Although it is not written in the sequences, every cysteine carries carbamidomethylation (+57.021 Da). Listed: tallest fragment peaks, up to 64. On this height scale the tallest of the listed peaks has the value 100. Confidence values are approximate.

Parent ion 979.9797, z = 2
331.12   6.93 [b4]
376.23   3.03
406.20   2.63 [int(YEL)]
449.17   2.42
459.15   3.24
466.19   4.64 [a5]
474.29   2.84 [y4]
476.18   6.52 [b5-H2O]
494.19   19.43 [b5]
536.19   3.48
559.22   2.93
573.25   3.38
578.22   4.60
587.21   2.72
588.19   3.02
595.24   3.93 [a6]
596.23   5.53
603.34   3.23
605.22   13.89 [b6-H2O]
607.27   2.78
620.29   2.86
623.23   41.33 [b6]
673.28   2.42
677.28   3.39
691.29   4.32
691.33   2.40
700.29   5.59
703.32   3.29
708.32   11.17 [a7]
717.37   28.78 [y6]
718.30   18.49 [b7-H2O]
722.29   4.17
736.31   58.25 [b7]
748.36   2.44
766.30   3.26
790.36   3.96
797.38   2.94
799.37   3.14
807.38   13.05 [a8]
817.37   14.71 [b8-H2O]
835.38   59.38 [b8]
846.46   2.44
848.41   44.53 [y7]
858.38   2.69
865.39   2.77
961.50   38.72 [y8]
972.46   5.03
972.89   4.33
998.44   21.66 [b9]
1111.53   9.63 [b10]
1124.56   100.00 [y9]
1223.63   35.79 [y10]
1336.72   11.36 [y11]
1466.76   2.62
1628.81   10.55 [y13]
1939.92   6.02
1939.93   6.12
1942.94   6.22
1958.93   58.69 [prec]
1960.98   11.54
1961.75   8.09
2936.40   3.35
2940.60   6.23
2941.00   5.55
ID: SGGEYELVYIMNEDVLK (0.99)
Modified residues: none
Chemical formula: C87H135N19O30S
Monoisotopic mass: 1957.9343 Da
Intensity explained: 80%
Precursor neutral mass: 1957.945 Da

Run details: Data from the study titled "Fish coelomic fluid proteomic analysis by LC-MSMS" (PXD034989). Whole fluids stacked on NuPAGE gel and in-gel trypsin digested; HPLC fractions digested in solution. nanoLC on Aurora C18 column with 120 min (fluids) or 40 min (fractions) gradient, timsTOF Pro PASEF DDA. The digesting enzyme was trypsin. For these measurements the instrument was timsTOF Pro.